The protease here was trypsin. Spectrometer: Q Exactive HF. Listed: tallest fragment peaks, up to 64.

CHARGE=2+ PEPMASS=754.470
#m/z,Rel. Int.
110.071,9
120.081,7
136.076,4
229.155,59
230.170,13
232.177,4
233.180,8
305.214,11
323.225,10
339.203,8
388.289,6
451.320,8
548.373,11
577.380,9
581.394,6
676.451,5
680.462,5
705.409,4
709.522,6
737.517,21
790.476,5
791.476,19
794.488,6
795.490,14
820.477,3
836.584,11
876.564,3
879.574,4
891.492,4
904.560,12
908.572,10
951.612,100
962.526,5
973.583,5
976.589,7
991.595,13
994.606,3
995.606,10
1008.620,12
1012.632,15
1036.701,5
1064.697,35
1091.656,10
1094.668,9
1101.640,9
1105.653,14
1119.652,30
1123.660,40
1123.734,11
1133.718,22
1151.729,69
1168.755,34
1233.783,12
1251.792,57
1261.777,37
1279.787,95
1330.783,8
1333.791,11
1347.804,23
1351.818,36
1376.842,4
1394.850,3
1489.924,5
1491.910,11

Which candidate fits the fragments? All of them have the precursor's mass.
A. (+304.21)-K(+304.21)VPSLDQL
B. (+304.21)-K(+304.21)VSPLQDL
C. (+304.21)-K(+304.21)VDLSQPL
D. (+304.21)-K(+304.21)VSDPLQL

Option C: (+304.21)-K(+304.21)VDLSQPL. The number of matched b and y ions is 3 for A, 3 for B, 8 for C and 3 for D.

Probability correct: 0.99
Interpreted peaks: y2 at 229.155; whole tag at 305.214; y3-18 at 339.203; a1 at 709.522; b1 at 737.517; b2 at 836.584; b3 at 951.612; a4 at 1036.701; b4 at 1064.697; a5 at 1123.734; b5-18 at 1133.718; b5 at 1151.729; a6 at 1251.792; b6-18 at 1261.777; b6 at 1279.787; b7 at 1376.842